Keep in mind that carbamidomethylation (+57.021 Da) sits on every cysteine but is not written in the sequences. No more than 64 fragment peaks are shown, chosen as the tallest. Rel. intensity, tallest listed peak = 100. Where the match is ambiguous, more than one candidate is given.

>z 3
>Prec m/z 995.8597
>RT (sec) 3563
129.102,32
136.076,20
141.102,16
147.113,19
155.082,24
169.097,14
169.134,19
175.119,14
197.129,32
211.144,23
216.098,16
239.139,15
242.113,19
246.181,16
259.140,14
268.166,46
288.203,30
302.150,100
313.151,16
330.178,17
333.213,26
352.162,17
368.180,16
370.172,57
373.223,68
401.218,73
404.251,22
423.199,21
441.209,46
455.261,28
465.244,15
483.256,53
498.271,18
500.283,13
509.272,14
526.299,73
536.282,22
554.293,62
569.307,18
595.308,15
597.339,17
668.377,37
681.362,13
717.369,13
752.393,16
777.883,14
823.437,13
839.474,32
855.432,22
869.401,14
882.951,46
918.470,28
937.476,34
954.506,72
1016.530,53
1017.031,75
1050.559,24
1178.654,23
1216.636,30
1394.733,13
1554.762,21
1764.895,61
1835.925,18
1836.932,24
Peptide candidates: {"APGSQLPGFVPVAPICTDKINAANYASVK": 0.99}
Formula: C134H213N35O40S
Error: +4.8 ppm
Explained intensity: 79%
Backbone bonds with an ion: 20 of 28
From protein: Putative protein-lysine deacylase ABHD14B (ABHD14B, Q96IU4)
Position in protein: 123-151
Protein's organism: Homo sapiens
Neutral mass: 2984.557 Da
Order not fixed by the main ion series: A1-P2, G3-S4, P7-F9, P11-V12, P14-I15, T17-D18, N24-Y25
Labelled peaks: 302.150 -> PGF internal; 1017.031 -> y19++ 13C; 526.299 -> a6+; 401.218 -> PGFV internal; 954.506 -> b10+; 554.293 -> b6+; 1764.895 -> y16+; 370.172 -> PGSQ internal; 1016.530 -> y19++; 483.256 -> PGSQL internal; 882.951 -> y16++; 268.166 -> LPG internal; 441.209 -> b5+; 937.476 -> y9+; 129.102 -> y1-H2O+; 197.129 -> VP internal; 1216.636 -> y23++; 918.470 -> y17++; 333.213 -> y3+; 1050.559 -> y10+; 155.082 -> PG internal; 1836.932 -> y17+ 13C; 1178.654 -> y11+; 211.144 -> LP internal; 855.432 -> b9+; 404.251 -> y4+; 536.282 -> b6-H2O+; 1554.762 -> y14+; 423.199 -> b5-H2O+; 136.076 -> imm(Y); 147.113 -> y1+; 169.134 -> VP-CO internal; 242.113 -> PGS internal; 1835.925 -> y17+; 498.271 -> PGFVP internal; 597.339 -> PGFVPV internal; 141.102 -> a2+; 246.181 -> y2+; 752.393 -> y7+; 216.098 -> SQ internal; 313.151 -> b4+; 169.097 -> b2+; 777.883 -> y14++; 681.362 -> y6+; 823.437 -> y8+; 1394.733 -> y13+

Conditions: organism=Homo sapiens. Conditions of this sample: clinical group: histologically normal; time: adult; material: natural killer cells; extract: basic reversed-phase peptide fractionation; method: basic reversed-phase fractionation, LTQ Orbitrap Elite; fraction: 24. How were the ions fragmented? By HCD.